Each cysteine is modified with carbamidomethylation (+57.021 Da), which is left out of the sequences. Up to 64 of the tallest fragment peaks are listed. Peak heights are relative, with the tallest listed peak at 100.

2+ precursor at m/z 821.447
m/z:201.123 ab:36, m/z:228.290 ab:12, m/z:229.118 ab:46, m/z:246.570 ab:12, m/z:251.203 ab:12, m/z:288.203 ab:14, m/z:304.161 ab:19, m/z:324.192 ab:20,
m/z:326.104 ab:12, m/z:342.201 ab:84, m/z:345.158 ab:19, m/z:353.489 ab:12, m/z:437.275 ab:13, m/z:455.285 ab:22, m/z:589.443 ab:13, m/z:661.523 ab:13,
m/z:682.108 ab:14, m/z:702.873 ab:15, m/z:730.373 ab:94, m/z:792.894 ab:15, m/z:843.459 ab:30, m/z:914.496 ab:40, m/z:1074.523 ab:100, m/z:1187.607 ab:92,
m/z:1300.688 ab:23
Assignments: {"y2 +ER": 304.161, "y6": 730.373, "y7 +L": 843.459, "y8 +A": 914.496, "y9 +C": 1074.523, "y10 +L": 1187.607, "y11 +I": 1300.688, "b2 +EV": 229.118, "b3 +L": 342.201, "b4 +I": 455.285, "b3-H2O": 324.192, "b4-H2O": 437.275, "a2": 201.123, "internal-LCA": 345.158}
Likeliest peptide: EVLILCALPSLEER (prob. 0.99)
Mods: only the fixed ones
Calculated monoisotopic mass: 1640.8807 Da
Explained intensity: 82%
Cleavages seen: 8 of 13
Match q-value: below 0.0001
Species: Chaetomium thermophilum
Precursor neutral mass: 1640.879 Da

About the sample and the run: Species sampled: Thermochaetoides thermophila. The protein sample was treated with trypsin for digestion. Acquisition: HCD on Orbitrap Fusion Lumos.